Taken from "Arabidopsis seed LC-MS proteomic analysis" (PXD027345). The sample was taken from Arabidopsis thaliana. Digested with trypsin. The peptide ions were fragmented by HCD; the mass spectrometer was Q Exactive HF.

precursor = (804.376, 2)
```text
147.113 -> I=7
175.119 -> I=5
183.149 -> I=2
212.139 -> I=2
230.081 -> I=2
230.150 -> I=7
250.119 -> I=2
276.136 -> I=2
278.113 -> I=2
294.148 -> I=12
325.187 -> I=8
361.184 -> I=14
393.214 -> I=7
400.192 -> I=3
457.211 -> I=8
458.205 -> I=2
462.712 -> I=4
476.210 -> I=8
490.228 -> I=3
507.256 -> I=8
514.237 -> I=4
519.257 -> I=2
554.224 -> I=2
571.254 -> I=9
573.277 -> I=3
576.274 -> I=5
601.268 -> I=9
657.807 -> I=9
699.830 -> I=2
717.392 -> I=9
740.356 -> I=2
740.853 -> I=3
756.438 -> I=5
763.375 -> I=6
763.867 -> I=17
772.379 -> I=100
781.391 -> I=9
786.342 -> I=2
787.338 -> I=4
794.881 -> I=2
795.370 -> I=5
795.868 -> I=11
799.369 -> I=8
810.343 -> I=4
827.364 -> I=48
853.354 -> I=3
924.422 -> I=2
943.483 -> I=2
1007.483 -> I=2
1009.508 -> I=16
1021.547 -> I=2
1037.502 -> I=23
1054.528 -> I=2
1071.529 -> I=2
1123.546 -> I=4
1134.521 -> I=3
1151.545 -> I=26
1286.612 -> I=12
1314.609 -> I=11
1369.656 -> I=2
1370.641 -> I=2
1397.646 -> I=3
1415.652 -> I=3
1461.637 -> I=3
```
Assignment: RNENSPEPINYM(+15.99)K
Match confidence: confident
PTMs: oxidation on M12; Molecular formula: C67H106N20O24S; Intensity explained: 81%; Backbone bonds with an ion: 9 of 12; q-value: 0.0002; Measured neutral mass: 1606.737 Da; Order not fixed by the main ion series: R1-E3, P6-E7
Marked peaks: y1 (147.113) | y2-CH4SO (230.150) | int. NY-CO (250.119) | y2-H2O (276.136) | int. NY (278.113) | y2 (294.148) | int. PIN (325.187) | y3-CH4SO (393.214) | b3 (400.192) | y3 (457.211) | b8^2+ (462.712) | y4-CH4SO (507.256) | b4 (514.237) | b9^2+ (519.257) | y4-NH3 (554.224) | y4 (571.254) | a5 (573.277) | b10^2+ (576.274) | b5 (601.268) | b11^2+ (657.807) | y6-CH4SO (717.392) | precursor-CH4SO^2+ (772.379) | y6 (781.391) | precursor-H2O^2+ (795.370) | precursor-NH3^2+ (795.868) | a7 (799.369) | b7-NH3 (810.343) | b7 (827.364) | b8 (924.422) | y8-CH4SO (943.483) | y8 (1007.483) | a9 (1009.508) | b9 (1037.502) | a10 (1123.546) | b10-NH3 (1134.521) | b10 (1151.545) | a11 (1286.612) | b11 (1314.609) | b12-CH4SO (1397.646) | b12 (1461.637)